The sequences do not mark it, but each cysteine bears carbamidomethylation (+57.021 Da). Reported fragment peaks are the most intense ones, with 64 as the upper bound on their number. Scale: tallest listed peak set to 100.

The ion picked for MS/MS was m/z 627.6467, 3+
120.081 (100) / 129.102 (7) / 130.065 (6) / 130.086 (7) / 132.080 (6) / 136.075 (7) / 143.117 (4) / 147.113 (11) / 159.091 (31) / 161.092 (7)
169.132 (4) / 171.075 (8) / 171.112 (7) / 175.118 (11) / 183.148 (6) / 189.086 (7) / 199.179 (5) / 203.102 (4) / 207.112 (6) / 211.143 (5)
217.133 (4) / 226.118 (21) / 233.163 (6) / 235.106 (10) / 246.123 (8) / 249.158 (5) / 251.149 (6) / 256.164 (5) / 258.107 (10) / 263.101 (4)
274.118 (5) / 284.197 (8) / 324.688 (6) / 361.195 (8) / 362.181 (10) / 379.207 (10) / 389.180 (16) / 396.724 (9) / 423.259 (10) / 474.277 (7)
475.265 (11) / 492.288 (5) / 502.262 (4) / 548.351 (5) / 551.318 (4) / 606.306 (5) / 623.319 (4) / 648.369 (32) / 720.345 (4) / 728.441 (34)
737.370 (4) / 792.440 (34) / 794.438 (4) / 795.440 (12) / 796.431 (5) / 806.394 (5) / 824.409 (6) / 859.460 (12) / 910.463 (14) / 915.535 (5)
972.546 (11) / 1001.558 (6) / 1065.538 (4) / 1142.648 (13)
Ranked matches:
#1 QIHLMNSFDFPQYLK (0.99)
Elemental formula: C88H129N21O23S | Error: -5.7 ppm | Explained intensity: 53% | Cleavages seen: 10 of 14 | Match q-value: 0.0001 | Order not fixed by the main ion series: Q1-H3, M5-N6, Y13-L14
Annotated peaks: {"y1": 147.113, "y3": 423.259, "y4": 551.318, "y5": 648.369, "y5^2": 324.688, "y6": 795.440, "y7": 910.463, "b3": 379.207, "b4": 492.288, "b6": 737.370, "b7": 824.409, "y1-H2O": 129.102, "y1-NH3": 130.086, "b3-H2O": 361.195, "b3-NH3": 362.181, "b4-H2O": 474.277, "b4-NH3": 475.265, "b5-NH3": 606.306, "b6-NH3": 720.345, "b7-H2O": 806.394, "int SF-CO": 207.112, "int PQ": 226.118, "int SF": 235.106, "int IH": 251.149, "int FD": 263.101, "int PQY": 389.180, "int PQYL": 502.262, "imm(F)": 120.081, "imm(Y)": 136.075}

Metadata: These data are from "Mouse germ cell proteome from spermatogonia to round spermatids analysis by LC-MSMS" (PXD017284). Species: Mus musculus. Conditions of this sample: material: male germ cells; fraction: fraction 5. Cleaved with trypsin. Setup: Q Exactive HF, HCD.